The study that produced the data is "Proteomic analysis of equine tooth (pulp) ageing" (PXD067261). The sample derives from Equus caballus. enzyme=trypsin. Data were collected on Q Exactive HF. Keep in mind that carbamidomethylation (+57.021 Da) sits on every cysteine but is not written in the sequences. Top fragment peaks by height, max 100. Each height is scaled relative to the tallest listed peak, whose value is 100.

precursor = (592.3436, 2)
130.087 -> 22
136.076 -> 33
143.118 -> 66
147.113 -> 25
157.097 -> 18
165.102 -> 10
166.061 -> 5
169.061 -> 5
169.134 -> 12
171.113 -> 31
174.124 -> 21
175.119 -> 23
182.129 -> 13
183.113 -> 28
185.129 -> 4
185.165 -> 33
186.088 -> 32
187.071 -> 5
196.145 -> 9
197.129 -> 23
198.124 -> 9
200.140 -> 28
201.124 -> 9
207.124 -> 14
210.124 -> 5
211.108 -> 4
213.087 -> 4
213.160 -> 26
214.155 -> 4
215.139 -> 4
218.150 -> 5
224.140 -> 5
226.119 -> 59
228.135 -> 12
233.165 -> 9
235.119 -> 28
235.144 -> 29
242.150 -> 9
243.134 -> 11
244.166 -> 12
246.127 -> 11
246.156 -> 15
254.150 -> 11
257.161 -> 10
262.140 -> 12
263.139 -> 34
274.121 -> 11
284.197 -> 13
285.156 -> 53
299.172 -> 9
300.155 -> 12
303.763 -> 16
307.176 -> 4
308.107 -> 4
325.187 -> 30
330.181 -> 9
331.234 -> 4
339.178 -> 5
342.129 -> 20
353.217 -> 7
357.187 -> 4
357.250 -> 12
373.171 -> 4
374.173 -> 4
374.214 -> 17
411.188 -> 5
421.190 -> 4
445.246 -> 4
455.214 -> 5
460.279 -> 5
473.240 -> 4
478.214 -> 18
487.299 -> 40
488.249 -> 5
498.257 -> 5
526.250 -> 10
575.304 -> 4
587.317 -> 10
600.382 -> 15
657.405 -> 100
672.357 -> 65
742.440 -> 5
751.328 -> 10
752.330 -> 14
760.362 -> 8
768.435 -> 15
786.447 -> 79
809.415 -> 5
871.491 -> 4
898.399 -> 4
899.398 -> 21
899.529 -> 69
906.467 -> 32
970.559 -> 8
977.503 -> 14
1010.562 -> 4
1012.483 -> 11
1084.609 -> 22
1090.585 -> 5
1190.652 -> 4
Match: VGQLEGLLQAR 99%
Modified residues: none; Elemental formula: C51H90N16O16; Theoretical neutral mass: 1182.6721 Da; Cleavages seen: 10 of 10; Measured neutral mass: 1182.673 Da; Order taken from the database: none
Fragment assignments: b2 at 157.097, y1 at 175.119, y2 at 246.156, a3 at 257.161, b3 at 285.156, int(GQL) at 299.172, int(LEG) at 300.155, y3-NH3 at 357.187, y3 at 374.214, y4 at 487.299, y5 at 600.382, y6 at 657.405, y7-H2O at 768.435, y7 at 786.447, y8 at 899.529, y9-NH3 at 1010.562, y10 at 1084.609
Probably co-isolated: AVLFCLSEDK [z=2] - y1 at 147.113, b2 at 171.113, y2 at 262.140, b3 at 284.197, y4 at 478.214, y6 at 751.328, y7 at 898.399